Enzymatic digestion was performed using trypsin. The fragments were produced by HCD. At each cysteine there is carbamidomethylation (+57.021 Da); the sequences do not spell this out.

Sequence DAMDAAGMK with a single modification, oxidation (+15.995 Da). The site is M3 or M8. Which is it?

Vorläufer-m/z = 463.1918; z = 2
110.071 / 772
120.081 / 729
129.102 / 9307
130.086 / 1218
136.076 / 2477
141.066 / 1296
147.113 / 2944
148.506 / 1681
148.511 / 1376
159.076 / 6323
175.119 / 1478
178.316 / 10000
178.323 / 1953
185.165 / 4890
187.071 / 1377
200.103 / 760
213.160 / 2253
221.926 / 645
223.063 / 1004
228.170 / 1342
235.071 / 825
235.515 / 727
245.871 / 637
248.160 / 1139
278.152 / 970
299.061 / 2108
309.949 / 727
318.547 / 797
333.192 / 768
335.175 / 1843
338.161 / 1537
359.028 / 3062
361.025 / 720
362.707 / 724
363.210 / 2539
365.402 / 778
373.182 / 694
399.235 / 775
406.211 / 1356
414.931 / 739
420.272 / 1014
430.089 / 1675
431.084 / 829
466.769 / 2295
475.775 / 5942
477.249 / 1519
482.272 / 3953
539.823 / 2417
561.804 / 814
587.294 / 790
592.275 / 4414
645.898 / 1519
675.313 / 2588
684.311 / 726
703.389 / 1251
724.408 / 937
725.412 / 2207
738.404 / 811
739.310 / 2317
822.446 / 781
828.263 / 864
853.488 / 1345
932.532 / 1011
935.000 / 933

Placement on M3 fits y3 at 335.175, y5 at 477.249 and y6 at 592.275; placement on M8 does not. The site turns out to be M3: DAM[+15.9949]DAAGMK.

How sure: 99%
Labelled peaks: 129.10: y1-H2O, 130.09: y1-NH3, 147.11: y1, 159.08: a2, 187.07: b2, 200.10: int(AAG), 278.15: y2, 335.18: y3, 406.21: y4, 477.25: y5, 592.28: y6, 675.31: y7-CH4SO, 739.31: y7